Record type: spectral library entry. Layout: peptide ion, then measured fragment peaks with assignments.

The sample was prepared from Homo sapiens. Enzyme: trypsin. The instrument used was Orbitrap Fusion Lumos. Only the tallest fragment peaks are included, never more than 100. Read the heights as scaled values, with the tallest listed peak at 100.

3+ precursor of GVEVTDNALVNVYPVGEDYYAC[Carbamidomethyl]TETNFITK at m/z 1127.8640
157.097 14 b2
169.133 31 internal PV-28
178.216 19
186.123 15 internal VN-28
187.071 5 internal GE
197.128 15 internal PV
201.123 5 internal VT
214.118 23 internal VN
230.149 9 y2-18
233.129 8 internal YP-28
248.160 50 y2
251.103 7
254.150 13 internal PVG
261.122 8 internal YP
286.139 24 b3
301.116 7 internal DNA
302.098 13 internal GED
313.186 8 internal VNV
327.133 7 internal YY
327.200 5 internal LVN
355.198 5
360.190 10 internal VYP
361.245 24 y3
363.167 7 internal TNF
377.183 9 internal NVY
383.193 29 internal PVGE
385.208 7 b4
402.161 10 internal TDNA
414.197 5 internal DNAL
442.161 5 internal DYY
452.217 7
480.206 6
486.253 8 b5
498.220 58 internal PVGED
498.292 5
501.230 8
508.312 18 y4
515.243 12
593.256 8
597.292 10
605.330 7 y5-17
613.264 7
614.312 13
617.244 5
622.355 19 y5
630.274 10
633.285 14
643.268 6
661.285 24 internal PVGEDY
670.279 5
723.401 29 y6
726.353 9
768.353 9 b8-18
769.342 22
779.337 6
786.365 19 b8
796.349 19
807.327 6
810.406 11
824.342 24
826.373 7
827.423 7
828.438 7
842.438 6
852.443 26 y7
867.395 7
868.415 6
874.377 6
881.444 7
882.420 21 b9-17
895.384 10
899.445 20 b9
953.491 38 y8
981.486 15 b10-17
987.405 14
998.507 20 b10
1004.449 34 y17^2+
1085.993 22 y18^2+
1095.522 10 b11-17
1096.509 12
1112.554 14 b11
1113.526 74 y9
1166.556 7 y10-18
1184.559 100 y10
1194.593 13 b12-17
1211.624 28 b12
1330.640 6
1347.623 43 y11
1357.656 8 b13-17
1374.686 10 b13
1501.607 7
1510.679 18 y12
1511.683 21 y12 iso1
1604.855 16
1605.854 23
1606.826 7
1625.703 18 y13
1718.958 6
1811.781 22 y15
1813.749 10
Match probability: 99%

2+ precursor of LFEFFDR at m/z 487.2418
102.055 3 imm. E
104.052 3
110.071 9
120.080 70 imm. F
129.102 7
130.064 4
130.087 4
130.398 3
136.075 9
147.112 9
157.097 5
159.077 3
159.091 7
162.103 3
167.081 6
171.149 9
174.333 4
175.118 29 y1
183.150 3
185.092 7
201.122 4
215.138 4
231.113 4
233.164 69 a2
244.165 17
245.128 5
249.125 7 internal FE-28
253.514 3
261.159 16 b2
277.118 10 internal FE
314.195 5
391.233 7
399.217 4
420.187 5 y3-17
437.216 11 y3
479.869 4
497.195 7
578.260 5
584.283 47 y4
596.271 4
627.381 8
695.316 16 y5-18
713.324 100 y5
739.424 4
774.443 8
789.445 7
824.392 4
860.391 46 y6
876.483 12
Match probability: 99%

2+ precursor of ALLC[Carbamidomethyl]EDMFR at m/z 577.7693
110.071 2
115.086 1
120.081 4 imm. F
129.102 3
131.118 6
133.043 3 imm. C(cam)
136.075 3
147.113 2
157.133 59 a2
159.091 1
175.119 7 y1
185.128 36 b2
185.165 3
187.144 1
191.118 1
199.180 6 internal LL-28
201.123 1
213.160 8
215.139 4
215.162 1
219.112 1
226.118 2
227.176 2 internal LL
233.128 1
246.127 4 internal LC[Carbamidomethyl]-28
251.106 4
253.192 3
257.095 3
261.158 1
262.083 1
274.122 8 internal LC[Carbamidomethyl]
290.080 2 internal C[Carbamidomethyl]E
298.213 6 b3
308.161 3
322.188 5 y2
326.169 2
326.243 1
327.246 3
332.159 1
342.425 1
344.161 4
347.183 2
351.203 1
364.189 1
365.192 2
379.197 1
387.205 1 internal LLC[Carbamidomethyl]
404.180 1
405.107 3 internal C[Carbamidomethyl]ED
415.199 1
420.165 3 y6-18^2+
420.661 2
428.293 2
429.168 9 y6^2+
453.228 16 y3
464.194 3
485.710 7 y7^2+
518.196 1
550.264 1
559.332 2
568.255 17 y4
679.287 3 y5-18
697.297 43 y5
839.319 2 y6-18
840.294 4 y6-17
857.326 100 y6
879.424 2
929.503 3
953.392 2 y7-17
970.409 77 y7
1083.504 2 y8
Match probability: 99%